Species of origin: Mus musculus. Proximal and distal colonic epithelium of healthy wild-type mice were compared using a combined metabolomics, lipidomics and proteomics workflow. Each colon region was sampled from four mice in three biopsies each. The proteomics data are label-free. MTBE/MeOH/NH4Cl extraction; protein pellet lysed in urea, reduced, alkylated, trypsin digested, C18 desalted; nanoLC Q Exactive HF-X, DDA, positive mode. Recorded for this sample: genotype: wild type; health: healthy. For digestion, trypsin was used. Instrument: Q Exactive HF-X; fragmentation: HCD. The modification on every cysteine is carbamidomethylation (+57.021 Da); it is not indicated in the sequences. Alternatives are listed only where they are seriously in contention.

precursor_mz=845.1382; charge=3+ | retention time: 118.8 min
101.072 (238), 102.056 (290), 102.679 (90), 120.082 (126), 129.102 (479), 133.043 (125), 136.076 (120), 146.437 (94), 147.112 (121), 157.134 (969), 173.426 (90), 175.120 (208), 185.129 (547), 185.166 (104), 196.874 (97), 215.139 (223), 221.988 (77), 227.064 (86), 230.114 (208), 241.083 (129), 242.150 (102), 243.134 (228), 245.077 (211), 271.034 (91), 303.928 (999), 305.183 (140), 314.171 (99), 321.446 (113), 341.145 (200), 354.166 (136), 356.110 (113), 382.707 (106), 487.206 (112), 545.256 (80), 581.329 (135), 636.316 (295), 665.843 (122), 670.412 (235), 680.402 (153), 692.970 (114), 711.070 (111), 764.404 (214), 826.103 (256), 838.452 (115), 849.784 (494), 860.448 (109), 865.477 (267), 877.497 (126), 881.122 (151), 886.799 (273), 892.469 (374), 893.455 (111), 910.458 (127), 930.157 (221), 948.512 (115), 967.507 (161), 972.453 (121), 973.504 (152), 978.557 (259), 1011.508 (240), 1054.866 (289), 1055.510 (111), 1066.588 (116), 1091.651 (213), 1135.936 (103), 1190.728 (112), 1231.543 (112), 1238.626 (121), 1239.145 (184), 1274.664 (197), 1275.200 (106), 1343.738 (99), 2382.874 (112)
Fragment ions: 147.112: y1 +K, 305.183: y3 +SA, 581.329: y5 +YL, 680.402: y6 +V, 865.477: y8 +NA, 978.557: y9 +L, 1091.651: y10 +L, 1190.728: y11 +V, 670.412: b6, 129.102: y1-H2O, 133.043: Imm-C(cam), 136.076: Imm-Y
Putative peptide: KLLDSLPSDTCLVLLNAVYLSAK
Match confidence: fairly high
Chemical formula: C114H193N27O35S
Precursor error: +2.2 ppm
Matched intensity: 17%
Backbone bonds with an ion: 9 of 22
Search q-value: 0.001
Protein: Plasma protease C1 inhibitor (Serping1, P97290)
Position in protein: 281-303
Organism: Mus musculus
Residues the ladder does not order: K1-L6, P7-L12, N16-A17, Y19-L20, S21-A22